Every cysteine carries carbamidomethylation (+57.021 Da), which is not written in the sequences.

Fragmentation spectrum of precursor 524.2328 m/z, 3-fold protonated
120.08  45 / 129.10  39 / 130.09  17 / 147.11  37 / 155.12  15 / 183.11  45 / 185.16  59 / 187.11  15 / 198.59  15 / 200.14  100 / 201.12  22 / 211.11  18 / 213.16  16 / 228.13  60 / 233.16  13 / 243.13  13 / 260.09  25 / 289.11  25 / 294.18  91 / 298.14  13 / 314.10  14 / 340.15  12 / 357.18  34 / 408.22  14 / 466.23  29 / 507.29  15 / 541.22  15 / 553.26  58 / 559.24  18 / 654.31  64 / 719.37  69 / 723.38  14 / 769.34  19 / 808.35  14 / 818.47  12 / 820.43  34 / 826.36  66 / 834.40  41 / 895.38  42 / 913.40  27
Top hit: NLESDVSGDTSGDFK (99%)
Chemical formula: C64H99N17O29 | Calculated mass: 1569.6795 Da | Mass error: -1.8 ppm | Bond coverage: 11 of 14 | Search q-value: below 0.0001 | Species: Schistosoma mansoni | Precursor neutral mass: 1569.677 Da | Stretches of unproven order: N1-L2, S4-D5, G12-D13
Fragment annotation: 120.08 (immonium F); 129.10 (y1-H2O+); 130.09 (y1-NH3+); 147.11 (y1+); 187.11 (int(VS)); 200.14 (a2+); 211.11 (b2-NH3+); 228.13 (b2+); 243.13 (int(LE)); 260.09 (int(SGD)); 294.18 (y2+); 340.15 (b3-NH3+); 357.18 (b3+); 466.23 (y4+); 541.22 (b5-H2O+); 553.26 (y5+); 559.24 (b5+); 654.31 (y6+); 769.34 (y7+); 808.35 (y8-H2O+); 826.36 (y8+); 895.38 (y9-H2O+); 913.40 (y9+)

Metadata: Species of origin: Schistosoma mansoni. The sample: material: esophageal fragment of adult worm; time: adult, 45 days after mouse infection. The peptides result from digestion with trypsin. The instrument used was Q Exactive HF.